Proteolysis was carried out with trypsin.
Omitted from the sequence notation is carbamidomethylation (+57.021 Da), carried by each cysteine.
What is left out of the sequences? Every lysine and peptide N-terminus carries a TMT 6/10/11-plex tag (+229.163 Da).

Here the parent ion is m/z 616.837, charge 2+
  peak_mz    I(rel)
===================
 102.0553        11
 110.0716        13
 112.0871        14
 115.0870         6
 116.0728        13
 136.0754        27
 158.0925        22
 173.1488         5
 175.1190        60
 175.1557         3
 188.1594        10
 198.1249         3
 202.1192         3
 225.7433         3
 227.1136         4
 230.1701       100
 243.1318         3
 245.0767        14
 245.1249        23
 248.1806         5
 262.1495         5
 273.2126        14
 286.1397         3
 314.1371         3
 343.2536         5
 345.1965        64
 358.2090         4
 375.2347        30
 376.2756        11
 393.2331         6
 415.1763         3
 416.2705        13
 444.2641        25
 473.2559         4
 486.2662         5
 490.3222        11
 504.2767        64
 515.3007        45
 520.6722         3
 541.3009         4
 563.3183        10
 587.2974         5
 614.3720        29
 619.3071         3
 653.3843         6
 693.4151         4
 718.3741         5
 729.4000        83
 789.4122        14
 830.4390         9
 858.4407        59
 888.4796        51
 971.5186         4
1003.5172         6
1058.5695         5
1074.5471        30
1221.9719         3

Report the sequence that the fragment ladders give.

The precursor's neutral mass is 1231.659 Da, given m/z 616.837 and charge 2+.

y series read C-terminus first; origin at water plus a proton (19.018):
y1 175.1190: +156.1012 = R
y2 262.1495: +87.0305 = S
y3 375.2347: +113.0852 = L/I
y4 504.2767: +129.0420 = E
y5 619.3071: +115.0304 = D
y6 718.3741: +99.0670 = V
y7 789.4122: +71.0381 = A
y8 888.4796: +99.0674 = V
Difference between MH+ and the last y ion: 344.19 = a gap consistent with D, after taking off the terminal +229.16

Reading from the N-terminal end, the b series starts at a proton (1.007):
b1 345.1965: +344.1892 = a gap consistent with D, after taking off the terminal +229.16
b2 444.2641: +99.0676 = V
b3 515.3007: +71.0366 = A
b4 614.3720: +99.0713 = V
b5 729.4000: +115.0280 = D
b6 858.4407: +129.0407 = E
b7 971.5186: +113.0779 = L/I
b8 1058.5695: +87.0509 = S
MH+ - H2O - last b ion: 156.09 = R

These steps get as far as (344.1892 Da)VAVDELSR, leaving the gaps open. I and L are not distinguished.

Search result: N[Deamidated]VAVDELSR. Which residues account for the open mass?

[TMT6plex]-N[Deamidated] accounts for the 344.1892 gap (calc. 344.190).
Total: 1231.661 Da calculated, 1231.659 Da from the precursor.

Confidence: secure
Peak labels:
cleaved tag 230.17
b5 729.40
b1 345.20
y4 504.28
y1 175.12
b6 858.44
y8 888.48
b3 515.30
y3 375.23
b4 614.37
b2 444.26
y2-NH3 245.12
y1-NH3 158.09
imm. R-NH3 112.09
y7 789.41
int DE 245.08
a2 416.27
imm. E 102.06
y6 718.37
y2 262.15
b8 1058.57
y4-H2O 486.27
y3-NH3 358.21
b7 971.52
y5 619.31
int EL 243.13
int AVD 286.14